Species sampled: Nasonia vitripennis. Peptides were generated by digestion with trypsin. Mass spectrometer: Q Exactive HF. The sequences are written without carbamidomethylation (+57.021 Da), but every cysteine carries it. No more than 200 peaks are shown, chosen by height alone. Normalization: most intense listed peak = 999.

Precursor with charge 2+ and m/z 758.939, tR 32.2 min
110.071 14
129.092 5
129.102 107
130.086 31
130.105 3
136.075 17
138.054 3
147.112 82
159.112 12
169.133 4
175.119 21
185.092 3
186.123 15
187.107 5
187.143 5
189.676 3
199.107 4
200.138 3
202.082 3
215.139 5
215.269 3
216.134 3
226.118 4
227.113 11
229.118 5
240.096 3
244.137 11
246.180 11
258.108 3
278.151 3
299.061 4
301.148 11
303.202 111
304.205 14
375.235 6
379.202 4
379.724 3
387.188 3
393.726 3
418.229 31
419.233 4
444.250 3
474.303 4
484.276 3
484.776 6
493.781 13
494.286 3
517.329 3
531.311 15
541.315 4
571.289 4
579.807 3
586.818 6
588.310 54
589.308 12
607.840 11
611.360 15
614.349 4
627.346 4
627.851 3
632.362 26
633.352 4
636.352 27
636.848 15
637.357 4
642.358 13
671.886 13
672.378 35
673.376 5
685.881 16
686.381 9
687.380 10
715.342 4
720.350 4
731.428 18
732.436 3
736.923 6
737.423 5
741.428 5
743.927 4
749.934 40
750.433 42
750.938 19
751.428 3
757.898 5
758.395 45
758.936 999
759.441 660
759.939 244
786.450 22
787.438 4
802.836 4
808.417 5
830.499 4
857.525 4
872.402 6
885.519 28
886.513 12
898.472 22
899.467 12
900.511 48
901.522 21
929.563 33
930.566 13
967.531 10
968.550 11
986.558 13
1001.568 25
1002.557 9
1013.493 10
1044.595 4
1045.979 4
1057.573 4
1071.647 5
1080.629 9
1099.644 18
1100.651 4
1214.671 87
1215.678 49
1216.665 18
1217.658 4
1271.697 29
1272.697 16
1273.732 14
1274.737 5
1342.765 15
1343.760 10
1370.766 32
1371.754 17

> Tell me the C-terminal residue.
Lysine, i.e. K.

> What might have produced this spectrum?
SRKTDVVVTIDGVK
Estimated probability: 0.99
Alternative assignments: none

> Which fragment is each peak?
y1: 147.112
y2: 246.180
y3: 303.202
y4: 418.229
y5: 531.311
y6: 632.362
y7: 731.428
y8: 830.499
y9: 929.563
y10: 1044.595
y12: 1273.732
b2: 244.137
b5: 588.310
b6: 687.380
b7: 786.450
b7^2: 393.726
b8: 885.519
b9: 986.558
b9^2: 493.781
b10: 1099.644
b11: 1214.671
b11^2: 607.840
b12: 1271.697
b12^2: 636.352
b13: 1370.766
b13^2: 685.881
y1-18: 129.102
y1-17: 130.086
y6-18: 614.349
b2-17: 227.113
b5-17: 571.289
b9-18: 968.550
b9-18^2: 484.776
b10-18^2: 541.315
b12-18^2: 627.346
a10: 1071.647
a13: 1342.765
precursor-18^2: 749.934
precursor-17^2: 750.433
precursor^2: 758.936
int TI-28: 187.143
int TI: 215.139
int ID: 229.118
int TIDG: 387.188
y1-18 M+1: 130.105
y3 M+1: 304.205
y4 M+1: 419.233
b9^2 M+1: 494.286
b5 M+1: 589.308
b12-18^2 M+1: 627.851
b12^2 M+1: 636.848
b13^2 M+1: 686.381
y7 M+1: 732.436
precursor-17^2 M+1: 750.938
precursor^2 M+1: 759.441
precursor^2 M+2: 759.939
y9 M+1: 930.566
b10 M+1: 1100.651
b11 M+1: 1215.678
b12 M+1: 1272.697
y12 M+1: 1274.737
a13 M+1: 1343.760

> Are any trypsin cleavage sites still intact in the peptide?
The chain stayed uncut after R2 and K3, which makes 2.

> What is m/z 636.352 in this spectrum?
m/z 636.352, ion b12^2, the first 12 residues (SRKTDVVVTIDG), charge 2+.

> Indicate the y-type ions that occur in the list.
y1, y2, y3, y4, y5, y6, y7, y8, y9, y10 and y12.

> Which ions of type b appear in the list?
b2, b5, b6, b7, b8, b9, b10, b11, b12 and b13.